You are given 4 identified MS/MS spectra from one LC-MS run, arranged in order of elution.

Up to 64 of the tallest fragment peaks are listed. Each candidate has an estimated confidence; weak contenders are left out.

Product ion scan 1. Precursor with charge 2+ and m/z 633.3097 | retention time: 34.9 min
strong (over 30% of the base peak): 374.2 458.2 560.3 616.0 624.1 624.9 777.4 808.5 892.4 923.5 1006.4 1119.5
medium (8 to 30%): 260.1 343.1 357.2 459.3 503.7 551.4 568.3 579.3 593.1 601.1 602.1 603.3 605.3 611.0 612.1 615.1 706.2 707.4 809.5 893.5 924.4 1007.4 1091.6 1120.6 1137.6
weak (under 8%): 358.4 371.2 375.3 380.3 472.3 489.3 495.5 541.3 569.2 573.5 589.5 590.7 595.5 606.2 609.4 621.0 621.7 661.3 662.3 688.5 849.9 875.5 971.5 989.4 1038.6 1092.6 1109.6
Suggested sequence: RADDFTADNLK [near certain, 99%]
Monoisotopic mass: 1264.6048 Da
Precursor error: +0.1 ppm
Order taken from the database: none
Annotated peaks: 260.1 = y2, 374.2 = y3, 489.3 = y4, 560.3 = y5, 661.3 = y6, 808.5 = y7, 923.5 = y8, 1038.6 = y9, 1109.6 = y10, 343.1 = b3, 458.2 = b4, 605.3 = b5, 706.2 = b6, 777.4 = b7, 892.4 = b8, 1006.4 = b9, 503.7 = b9++, 1119.5 = b10, 357.2 = y3-NH3, 472.3 = y4-NH3, 875.5 = b8-NH3, 989.4 = b9-NH3, 1091.6 = a10 or y10-H2O, 624.1 = p-H2O++, 375.3 = y3 isotope, 459.3 = b4 isotope, 606.2 = b5 isotope, 707.4 = b6 isotope, 809.5 = y7 isotope, 893.5 = b8 isotope, 924.4 = y8 isotope, 1007.4 = b9 isotope, 1120.6 = b10 isotope

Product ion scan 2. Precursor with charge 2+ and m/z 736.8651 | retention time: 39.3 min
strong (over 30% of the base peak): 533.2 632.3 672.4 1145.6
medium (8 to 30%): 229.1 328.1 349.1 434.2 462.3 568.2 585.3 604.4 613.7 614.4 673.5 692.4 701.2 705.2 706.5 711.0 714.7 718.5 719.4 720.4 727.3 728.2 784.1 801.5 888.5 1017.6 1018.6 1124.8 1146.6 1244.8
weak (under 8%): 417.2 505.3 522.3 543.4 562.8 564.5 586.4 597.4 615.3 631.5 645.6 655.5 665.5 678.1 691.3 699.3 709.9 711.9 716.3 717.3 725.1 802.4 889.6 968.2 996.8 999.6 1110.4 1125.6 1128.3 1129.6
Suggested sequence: NNVQESEPLLSDK [near certain, 99%]
Monoisotopic mass: 1471.7155 Da
Precursor error: +0.1 ppm
Order taken from the database: P8-L9, S11-K13
Annotated peaks: 349.1 = y3, 462.3 = y4, 672.4 = y6, 801.5 = y7, 888.5 = y8, 1017.6 = y9, 1145.6 = y10, 1244.8 = y11, 229.1 = b2, 328.1 = b3, 585.3 = b5, 999.6 = y9-H2O, 568.2 = b5-NH3, 728.2 = p-H2O++, 673.5 = y6 isotope, 802.4 = y7 isotope, 889.6 = y8 isotope, 1018.6 = y9 isotope, 1146.6 = y10 isotope

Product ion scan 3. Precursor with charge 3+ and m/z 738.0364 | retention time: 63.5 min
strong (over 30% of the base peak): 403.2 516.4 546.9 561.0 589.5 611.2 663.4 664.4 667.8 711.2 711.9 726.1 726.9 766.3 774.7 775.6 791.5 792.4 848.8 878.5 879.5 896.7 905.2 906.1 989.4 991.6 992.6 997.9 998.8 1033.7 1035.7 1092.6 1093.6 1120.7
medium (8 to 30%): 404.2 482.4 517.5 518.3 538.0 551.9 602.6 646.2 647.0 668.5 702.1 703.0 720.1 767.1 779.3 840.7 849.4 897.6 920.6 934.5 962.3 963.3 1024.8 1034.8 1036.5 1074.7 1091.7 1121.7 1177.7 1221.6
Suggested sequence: KDGNHGLAGKGGSGGAGGAGGFGGIR [very likely, 90%]; or LGEHNIDVLEGNEQFINAAK isolated at M+1 [long shot, 5%]
More than one peptide fits the precursor and some of the fragments.
Monoisotopic mass: 2211.0893 Da
Precursor error: -0.9 ppm
Order taken from the database: K1-G11, G14-G17, G18-A19, G20-G23, G24-R26
Annotated peaks for the leading candidate: 663.4 = y7, 791.5 = y9, 1033.7 = y13, 1120.7 = y14, 561.0 = y14++, 1177.7 = y15, 589.5 = y15++, 1035.7 = b11, 1092.6 = b12, 546.9 = b12++, 775.6 = b19++, 934.5 = b23++, 1074.7 = b12-H2O, 792.4 = y9 isotope, 1034.8 = y13 isotope, 1036.5 = b11 isotope, 1093.6 = b12 isotope, 1121.7 = y14 isotope

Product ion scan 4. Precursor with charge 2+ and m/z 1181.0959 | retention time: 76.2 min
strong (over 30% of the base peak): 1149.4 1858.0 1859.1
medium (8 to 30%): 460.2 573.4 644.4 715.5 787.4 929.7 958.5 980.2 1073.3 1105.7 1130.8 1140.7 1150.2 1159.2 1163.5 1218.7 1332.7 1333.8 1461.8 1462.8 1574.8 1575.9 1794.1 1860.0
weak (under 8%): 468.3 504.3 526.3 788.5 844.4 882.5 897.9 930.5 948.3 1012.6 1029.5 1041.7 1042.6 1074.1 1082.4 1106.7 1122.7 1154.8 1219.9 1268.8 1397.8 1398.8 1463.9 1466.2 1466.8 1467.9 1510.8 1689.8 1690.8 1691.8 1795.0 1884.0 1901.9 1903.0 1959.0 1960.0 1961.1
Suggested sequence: TPGFTPADIENLM[Oxidation]NEAAILTAR [near certain, 99%]
Monoisotopic mass: 2360.1682 Da
Precursor error: +3.8 ppm
Order taken from the database: P2-F4, P6-D8, L19-R22
Annotated peaks: 460.2 = y4, 573.4 = y5, 644.4 = y6, 715.5 = y7, 844.4 = y8, 958.5 = y9, 1105.7 = y10, 1218.7 = y11, 1332.7 = y12, 1461.8 = y13, 1574.8 = y14, 1858.0 = y17, 929.7 = y17++, 1959.0 = y18, 980.2 = y18++, 1130.8 = y21++, 504.3 = b5, 787.4 = b8, 1029.5 = b10, 1901.9 = b18, 1073.3 = y20-H2O++, 882.5 = b9-H2O, 1884.0 = b18-H2O, 788.5 = b8 isotope, 1106.7 = y10 isotope, 1219.9 = y11 isotope, 1333.8 = y12 isotope, 1462.8 = y13 isotope, 1575.9 = y14 isotope, 1859.1 = y17 isotope, 1903.0 = b18 isotope, 1960.0 = y18 isotope

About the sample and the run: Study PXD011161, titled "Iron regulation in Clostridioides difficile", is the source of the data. The sample originates from Clostridioides difficile 050-P50-2011. The study examines how Clostridioides difficile adapts to iron limitation and what role the ferric uptake regulator Fur plays, using transcriptomics, proteomics and metabolomics. Wild type and a fur mutant were grown in minimal medium with low (0.2 µM) or high (15 µM) iron and harvested in exponential phase. Cells lysed by sonication in urea/thiourea/CHAPS buffer, acetone precipitation, SDS-PAGE with lanes cut into 10 slices, in-gel trypsin digestion; nanoLC (self-packed C18, 80 min acetic acid/acetonitrile gradient) on an Orbitrap Elite. Conditions of this sample: material: cells (cytoplasmic proteome); genotype: wild type; treatment: high iron; dose: 15 µM iron; time: exponential growth phase; medium: Clostridium difficile minimal medium (CDMM). Enzymatic digestion was performed using trypsin. Acquisition: CID on LTQ Orbitrap Elite. Expect fragment mass errors of up to 0.5 m/z.